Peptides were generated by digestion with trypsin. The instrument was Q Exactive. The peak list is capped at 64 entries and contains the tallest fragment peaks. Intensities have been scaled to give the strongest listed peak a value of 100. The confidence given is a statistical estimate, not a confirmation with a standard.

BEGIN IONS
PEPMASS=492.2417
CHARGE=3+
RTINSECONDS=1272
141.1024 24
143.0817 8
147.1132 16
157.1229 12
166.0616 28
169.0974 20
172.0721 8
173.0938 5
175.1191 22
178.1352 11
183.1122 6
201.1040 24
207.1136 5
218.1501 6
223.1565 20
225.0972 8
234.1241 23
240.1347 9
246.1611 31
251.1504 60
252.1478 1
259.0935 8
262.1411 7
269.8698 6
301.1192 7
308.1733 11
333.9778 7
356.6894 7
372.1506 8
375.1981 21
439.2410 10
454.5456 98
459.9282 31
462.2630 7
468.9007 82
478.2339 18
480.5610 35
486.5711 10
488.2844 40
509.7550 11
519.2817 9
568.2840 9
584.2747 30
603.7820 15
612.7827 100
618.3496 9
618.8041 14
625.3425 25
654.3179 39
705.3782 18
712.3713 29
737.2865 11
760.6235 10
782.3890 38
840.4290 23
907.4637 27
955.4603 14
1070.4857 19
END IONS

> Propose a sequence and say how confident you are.
LHGPDDGASHIEAR
Confidence: 0.90

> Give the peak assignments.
[(612.7827, "y12++"), (454.5456, "y13+++"), (251.1504, "b2+"), (488.2844, "y4+"), (584.2747, "y11++"), (712.3713, "y6+"), (625.3425, "y5+"), (840.4290, "y8+"), (175.1191, "y1+"), (375.1981, "y3+"), (223.1565, "a2+"), (1070.4857, "y10+"), (478.2339, "y9++"), (603.7820, "y12-H2O++"), (955.4603, "y9+"), (308.1733, "b3+"), (486.5711, "precursor-NH3+++"), (356.6894, "y6++")]
Probable co-eluting peptide: APAAEETTSVKEDK, charge 3, m/z 492.58; its peaks: y1+ 147.1132, b2+ 169.0974, b3+ 240.1347, y2+ 262.1411, y4+ 519.2817, y5+ 618.3496, y6+ 705.3782